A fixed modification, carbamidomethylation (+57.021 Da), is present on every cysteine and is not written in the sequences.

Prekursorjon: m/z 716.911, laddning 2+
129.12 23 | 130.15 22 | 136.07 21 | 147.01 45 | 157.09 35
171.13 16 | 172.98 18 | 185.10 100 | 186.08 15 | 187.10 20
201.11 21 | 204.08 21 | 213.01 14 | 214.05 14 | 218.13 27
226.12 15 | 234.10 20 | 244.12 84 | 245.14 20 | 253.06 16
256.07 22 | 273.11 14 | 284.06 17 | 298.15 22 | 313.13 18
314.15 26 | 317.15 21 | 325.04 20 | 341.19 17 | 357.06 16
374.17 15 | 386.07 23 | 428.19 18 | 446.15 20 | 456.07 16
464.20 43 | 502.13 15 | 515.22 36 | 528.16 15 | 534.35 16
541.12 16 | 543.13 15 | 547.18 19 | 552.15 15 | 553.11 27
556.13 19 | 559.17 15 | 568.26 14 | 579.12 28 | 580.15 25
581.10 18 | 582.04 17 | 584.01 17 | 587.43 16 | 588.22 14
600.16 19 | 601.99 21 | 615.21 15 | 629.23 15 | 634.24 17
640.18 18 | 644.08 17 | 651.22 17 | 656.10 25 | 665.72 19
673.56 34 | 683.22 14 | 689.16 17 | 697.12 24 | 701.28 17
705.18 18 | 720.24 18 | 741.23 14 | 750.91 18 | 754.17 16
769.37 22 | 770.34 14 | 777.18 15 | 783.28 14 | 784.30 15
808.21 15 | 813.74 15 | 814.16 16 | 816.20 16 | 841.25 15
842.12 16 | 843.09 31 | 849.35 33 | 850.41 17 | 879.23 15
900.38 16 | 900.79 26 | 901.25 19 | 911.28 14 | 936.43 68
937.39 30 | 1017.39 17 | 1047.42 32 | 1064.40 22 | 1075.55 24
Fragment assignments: 147.01 (y1) | 157.09 (a2) | 185.10 (b2) | 218.13 (y2) | 298.15 (b3) | 317.15 (y3) | 341.19 (a4) | 464.20 (y4) | 568.26 (y12^2) | 634.24 (y6) | 849.35 (y9) | 850.41 (y9 M+1) | 936.43 (y10) | 937.39 (y10 M+1) | 1064.40 (y11)
Hits:
  IALAQSGGTGIFVAK: 0.99
Mods: none | Monoisotopic mass: 1431.8086 Da | Backbone bonds with an ion: 10 of 14 | Precursor neutral mass: 1431.807 Da | Specificity: one end was not made by the enzyme

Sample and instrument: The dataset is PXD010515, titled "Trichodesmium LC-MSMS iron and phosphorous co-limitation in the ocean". Taxonomy: Trichodesmium erythraeum IMS101. The sample: strain: IMS101. The peptides come from proteins digested with trypsin. Source instrument: Orbitrap Fusion. The fragment scans are low resolution (about ±0.5 m/z).